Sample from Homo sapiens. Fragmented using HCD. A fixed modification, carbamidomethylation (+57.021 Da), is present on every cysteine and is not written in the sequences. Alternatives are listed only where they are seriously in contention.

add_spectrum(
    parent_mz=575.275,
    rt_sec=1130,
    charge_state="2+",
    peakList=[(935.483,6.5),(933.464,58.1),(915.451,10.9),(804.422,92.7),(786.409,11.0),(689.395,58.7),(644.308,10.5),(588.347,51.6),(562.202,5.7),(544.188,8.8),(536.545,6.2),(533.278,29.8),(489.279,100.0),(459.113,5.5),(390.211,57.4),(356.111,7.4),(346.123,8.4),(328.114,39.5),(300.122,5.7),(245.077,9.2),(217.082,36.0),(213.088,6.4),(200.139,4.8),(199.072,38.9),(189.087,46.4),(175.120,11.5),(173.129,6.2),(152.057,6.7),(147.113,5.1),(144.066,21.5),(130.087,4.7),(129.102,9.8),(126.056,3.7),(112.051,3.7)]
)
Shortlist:
1) DTEDTVVSQR: 99%
Modifications: none; Monoisotopic mass: 1148.5309 Da; Source protein: RNA-binding protein 34 (RBM34, P42696); Species: Homo sapiens; Neutral mass: 1148.535 Da; Residues whose order the peaks leave open: D1-T2, S8-Q9
Peak identities:
175.120,y(1)
390.211,y(3)
489.279,y(4)
588.347,y(5)
689.395,y(6)
804.422,y(7)
933.464,y(8)
217.082,b(2)
346.123,b(3)
562.202,b(5)
786.409,y(7)-H2O
915.451,y(8)-H2O
199.072,b(2)-H2O
328.114,b(3)-H2O
544.188,b(5)-H2O
189.087,a(2)
245.077,int(ED)